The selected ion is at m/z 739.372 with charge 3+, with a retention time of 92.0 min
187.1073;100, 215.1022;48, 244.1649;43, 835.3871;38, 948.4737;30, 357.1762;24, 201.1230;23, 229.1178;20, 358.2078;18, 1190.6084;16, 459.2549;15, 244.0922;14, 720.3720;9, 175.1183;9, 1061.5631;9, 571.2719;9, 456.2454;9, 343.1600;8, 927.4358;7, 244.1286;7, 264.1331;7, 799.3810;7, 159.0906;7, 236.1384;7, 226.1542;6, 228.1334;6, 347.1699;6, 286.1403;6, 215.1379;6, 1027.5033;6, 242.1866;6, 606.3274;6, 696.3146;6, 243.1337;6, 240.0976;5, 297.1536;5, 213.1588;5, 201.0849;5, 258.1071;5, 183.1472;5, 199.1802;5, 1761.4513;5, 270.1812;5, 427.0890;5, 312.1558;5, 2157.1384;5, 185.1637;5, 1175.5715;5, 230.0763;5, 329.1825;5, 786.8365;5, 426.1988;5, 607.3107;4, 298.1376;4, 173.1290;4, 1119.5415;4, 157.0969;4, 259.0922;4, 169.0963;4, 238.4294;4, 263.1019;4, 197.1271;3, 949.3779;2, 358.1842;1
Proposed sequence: DVAGDLVEQVELIDNFTNPK - 0.98
PTMs: none | Elemental formula: C97H154N24O35 | Monoisotopic mass: 2215.1008 Da | Matched intensity: 75% | Bonds covered: 15 of 19 | Protein match: phenylalanine--tRNA ligase (PTTT1_LOCUS8898, A0A8J9X231) | Precursor neutral mass: 2215.094 Da
Identified fragments:
187.1073	a2+
215.1022	b2+
244.1649	y2+
835.3871	y7+
948.4737	y8+
357.1762	internal VEQ
201.1230	internal DL-CO
229.1178	internal DL
358.2078	y3+
1190.6084	y10+
459.2549	y4+
244.0922	internal AGD
720.3720	y6+
1061.5631	y9+
571.2719	b6+
456.2454	internal VEQV
343.1600	b4+
927.4358	b9+
799.3810	b8+
226.1542	y2-H2O+
228.1334	internal QV
286.1403	b3+
215.1379	internal EL-CO
606.3274	y5+
243.1337	internal EL
240.0976	internal EQ-H2O
213.1588	internal LV
258.1071	internal EQ
185.1637	internal LV-CO
230.0763	internal DN

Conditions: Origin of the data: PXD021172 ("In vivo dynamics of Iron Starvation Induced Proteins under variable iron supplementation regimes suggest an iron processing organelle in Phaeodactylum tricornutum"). Sample species: Phaeodactylum tricornutum. Conditions of this sample: material: cells. Cleaved with trypsin. Spectrometer: Q Exactive Plus.